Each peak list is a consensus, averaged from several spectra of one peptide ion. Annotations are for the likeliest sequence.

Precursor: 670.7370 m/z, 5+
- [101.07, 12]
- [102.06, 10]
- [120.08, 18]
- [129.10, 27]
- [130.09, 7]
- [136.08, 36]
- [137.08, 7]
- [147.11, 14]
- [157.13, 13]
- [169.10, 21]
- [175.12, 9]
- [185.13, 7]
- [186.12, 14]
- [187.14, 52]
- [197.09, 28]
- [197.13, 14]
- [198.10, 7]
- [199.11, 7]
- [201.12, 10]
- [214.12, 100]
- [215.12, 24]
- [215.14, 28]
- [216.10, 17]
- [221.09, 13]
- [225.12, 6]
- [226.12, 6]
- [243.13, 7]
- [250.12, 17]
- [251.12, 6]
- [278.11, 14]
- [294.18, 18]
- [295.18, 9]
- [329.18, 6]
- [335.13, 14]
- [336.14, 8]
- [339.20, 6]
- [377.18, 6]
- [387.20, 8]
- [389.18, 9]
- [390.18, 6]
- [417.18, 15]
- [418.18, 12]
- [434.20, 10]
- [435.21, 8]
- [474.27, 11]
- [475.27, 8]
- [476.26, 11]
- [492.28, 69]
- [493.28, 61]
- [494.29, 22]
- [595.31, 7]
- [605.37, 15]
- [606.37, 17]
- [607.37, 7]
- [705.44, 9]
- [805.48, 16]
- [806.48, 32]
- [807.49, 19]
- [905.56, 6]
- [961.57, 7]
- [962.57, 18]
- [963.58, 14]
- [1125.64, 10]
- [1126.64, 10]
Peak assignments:
- 120.08: immonium F
- 157.13: a2 or y1-18
- 175.12: y1
- 185.13: b2
- 474.27: b8(2+)
- 492.28: y9(2+)
Putative peptide: AIFNDEEKFSVHSALPQVALLGDEGAANHNR
Confidence: possible, 45%

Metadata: The analysed material came from Escherichia coli. How were the ions fragmented? By HCD. Low-resolution MS/MS; allow 0.5 m/z on fragment masses.